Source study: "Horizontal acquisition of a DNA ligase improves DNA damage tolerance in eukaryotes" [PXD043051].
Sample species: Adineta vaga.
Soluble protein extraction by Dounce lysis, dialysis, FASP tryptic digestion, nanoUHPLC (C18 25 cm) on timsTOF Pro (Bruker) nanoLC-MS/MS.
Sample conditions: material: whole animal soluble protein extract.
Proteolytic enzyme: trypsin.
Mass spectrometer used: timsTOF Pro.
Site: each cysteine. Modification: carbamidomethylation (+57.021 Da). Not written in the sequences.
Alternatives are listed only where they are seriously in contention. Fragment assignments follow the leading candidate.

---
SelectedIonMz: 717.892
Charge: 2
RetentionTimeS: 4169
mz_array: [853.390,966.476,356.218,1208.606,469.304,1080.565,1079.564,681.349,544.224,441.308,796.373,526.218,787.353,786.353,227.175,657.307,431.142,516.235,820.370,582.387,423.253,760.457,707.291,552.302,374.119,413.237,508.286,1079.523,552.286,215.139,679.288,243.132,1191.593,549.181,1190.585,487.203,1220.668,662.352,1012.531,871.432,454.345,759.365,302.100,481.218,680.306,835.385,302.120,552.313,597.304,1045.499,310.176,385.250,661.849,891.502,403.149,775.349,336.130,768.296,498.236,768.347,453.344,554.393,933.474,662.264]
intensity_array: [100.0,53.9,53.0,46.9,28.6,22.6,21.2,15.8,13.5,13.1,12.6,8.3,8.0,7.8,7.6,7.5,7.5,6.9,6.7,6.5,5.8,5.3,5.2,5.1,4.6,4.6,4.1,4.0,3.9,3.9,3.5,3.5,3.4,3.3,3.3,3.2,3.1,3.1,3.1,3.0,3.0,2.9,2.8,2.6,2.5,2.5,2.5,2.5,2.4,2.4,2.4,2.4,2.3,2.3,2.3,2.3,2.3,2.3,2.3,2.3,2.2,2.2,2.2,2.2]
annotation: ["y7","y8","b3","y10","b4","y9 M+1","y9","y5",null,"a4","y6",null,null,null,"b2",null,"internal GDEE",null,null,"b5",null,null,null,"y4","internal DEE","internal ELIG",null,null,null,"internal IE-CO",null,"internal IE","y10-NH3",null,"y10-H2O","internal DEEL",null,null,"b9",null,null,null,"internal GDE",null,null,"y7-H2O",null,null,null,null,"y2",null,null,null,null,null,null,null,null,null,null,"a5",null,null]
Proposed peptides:
1) IIELIGDEELYK - 99%
Elemental formula: C66H107N13O22
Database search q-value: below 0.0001
Residues the ladder does not order: Y11-K12